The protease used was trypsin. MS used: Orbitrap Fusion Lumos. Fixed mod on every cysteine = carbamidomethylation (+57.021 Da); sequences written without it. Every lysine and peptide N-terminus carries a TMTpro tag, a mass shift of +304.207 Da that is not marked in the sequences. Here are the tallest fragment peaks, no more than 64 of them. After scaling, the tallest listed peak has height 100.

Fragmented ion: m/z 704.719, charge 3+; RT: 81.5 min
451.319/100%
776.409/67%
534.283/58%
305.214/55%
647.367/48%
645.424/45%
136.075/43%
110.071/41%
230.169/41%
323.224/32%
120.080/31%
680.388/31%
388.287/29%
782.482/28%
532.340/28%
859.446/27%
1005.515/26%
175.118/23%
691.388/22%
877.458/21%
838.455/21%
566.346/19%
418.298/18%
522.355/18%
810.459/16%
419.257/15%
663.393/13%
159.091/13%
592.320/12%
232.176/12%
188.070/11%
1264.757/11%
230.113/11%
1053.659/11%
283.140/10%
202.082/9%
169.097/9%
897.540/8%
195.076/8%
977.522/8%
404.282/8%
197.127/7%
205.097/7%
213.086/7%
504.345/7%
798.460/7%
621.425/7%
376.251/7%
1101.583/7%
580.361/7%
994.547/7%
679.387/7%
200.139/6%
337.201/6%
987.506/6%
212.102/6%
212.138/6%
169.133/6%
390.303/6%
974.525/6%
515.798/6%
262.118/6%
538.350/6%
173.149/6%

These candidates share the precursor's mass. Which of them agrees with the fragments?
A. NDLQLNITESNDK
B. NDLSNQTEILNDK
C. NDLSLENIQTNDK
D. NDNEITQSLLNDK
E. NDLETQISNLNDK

E
Matches among the b and y ions: 6 for A, 6 for B, 6 for C, 5 for D and 10 for E.

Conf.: confident, 99%
Assignments: y1 +K (451.319) | y2 +D (566.346) | y3 +N (680.388) | y6 +SNL (994.547) | b1 +N (419.257) | b2 +D (534.283) | b3 +L (647.367) | b4 +E (776.409) | b5 +T (877.458) | b6 +Q (1005.515) | y6-NH3 (977.522) | b5-H2O (859.446) | b6-H2O (987.506) | tag ion (305.214)